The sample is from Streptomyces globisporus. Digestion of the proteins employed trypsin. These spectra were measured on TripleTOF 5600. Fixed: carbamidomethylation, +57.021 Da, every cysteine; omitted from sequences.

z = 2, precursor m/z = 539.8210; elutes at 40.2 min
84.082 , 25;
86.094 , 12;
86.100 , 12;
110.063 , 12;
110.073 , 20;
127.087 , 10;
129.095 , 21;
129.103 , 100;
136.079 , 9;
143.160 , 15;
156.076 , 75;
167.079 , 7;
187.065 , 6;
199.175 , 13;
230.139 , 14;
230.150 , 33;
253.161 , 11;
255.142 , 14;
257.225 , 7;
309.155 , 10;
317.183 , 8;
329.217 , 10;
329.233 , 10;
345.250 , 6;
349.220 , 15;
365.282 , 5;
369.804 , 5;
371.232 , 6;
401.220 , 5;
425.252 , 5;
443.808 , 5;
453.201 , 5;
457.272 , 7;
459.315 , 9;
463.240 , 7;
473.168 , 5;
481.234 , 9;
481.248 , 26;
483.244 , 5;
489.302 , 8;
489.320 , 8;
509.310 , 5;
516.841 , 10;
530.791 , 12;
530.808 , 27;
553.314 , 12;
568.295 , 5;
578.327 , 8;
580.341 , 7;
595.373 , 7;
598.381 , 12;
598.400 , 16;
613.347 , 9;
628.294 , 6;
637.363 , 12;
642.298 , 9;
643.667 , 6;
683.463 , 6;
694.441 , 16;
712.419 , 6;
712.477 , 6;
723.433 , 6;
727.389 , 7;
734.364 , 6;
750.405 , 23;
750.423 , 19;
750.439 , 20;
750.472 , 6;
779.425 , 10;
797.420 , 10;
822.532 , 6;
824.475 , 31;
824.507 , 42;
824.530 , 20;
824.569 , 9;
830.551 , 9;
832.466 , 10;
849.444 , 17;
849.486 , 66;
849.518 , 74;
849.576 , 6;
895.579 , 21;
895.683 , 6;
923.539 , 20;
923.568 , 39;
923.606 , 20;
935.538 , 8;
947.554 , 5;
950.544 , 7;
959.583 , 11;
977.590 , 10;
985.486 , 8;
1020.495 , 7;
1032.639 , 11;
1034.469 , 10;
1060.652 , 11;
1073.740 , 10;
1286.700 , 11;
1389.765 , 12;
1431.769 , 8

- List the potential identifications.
  1) TKVLRPEVH (confidence 0.99)

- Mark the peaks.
  m/z 156.076: y(1)
m/z 255.142: y(2)
m/z 481.234: y(4)
m/z 750.423: y(6)
m/z 849.486: y(7)
m/z 425.252: y(7)++
m/z 977.590: y(8)
m/z 489.302: y(8)++
m/z 230.150: b(2)
m/z 329.217: b(3)
m/z 598.400: b(5)
m/z 824.507: b(7)
m/z 923.568: b(8)
m/z 832.466: y(7)-NH3
m/z 959.583: y(8)-H2O
m/z 530.808: p-H2O++
m/z 86.094: immonium L/I
m/z 110.073: immonium H

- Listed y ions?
  y1, y2, y4, y6, y7 and y8.

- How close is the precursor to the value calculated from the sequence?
  That is an error of -1.9 ppm, since the calculated m/z is 539.8220.

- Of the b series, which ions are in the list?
  b2, b3, b5, b7 and b8.

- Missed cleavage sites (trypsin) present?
  1, located after K2.